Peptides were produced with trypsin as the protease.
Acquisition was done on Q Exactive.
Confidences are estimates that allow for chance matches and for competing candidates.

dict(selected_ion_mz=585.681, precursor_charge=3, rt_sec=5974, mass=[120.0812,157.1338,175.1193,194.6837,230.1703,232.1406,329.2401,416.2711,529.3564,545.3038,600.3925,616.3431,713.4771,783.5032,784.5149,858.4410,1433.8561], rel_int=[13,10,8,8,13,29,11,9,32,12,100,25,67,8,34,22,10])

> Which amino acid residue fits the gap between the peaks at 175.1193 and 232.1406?
Here the gap is 57.0213, a match for glycine (G) with its residue mass of 57.0215.

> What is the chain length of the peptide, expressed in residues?
Length: 15 residues.

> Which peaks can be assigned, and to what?
175.1193: y1; 230.1703: whole tag; 232.1406: y2; 329.2401: b1; 416.2711: b2; 529.3564: b3; 545.3038: y5; 600.3925: b4; 616.3431: y6; 713.4771: b5; 784.5149: b6; 858.4410: y8

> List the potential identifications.
(tmt)-VSIALAINQAIAEGR
Confidence: 99%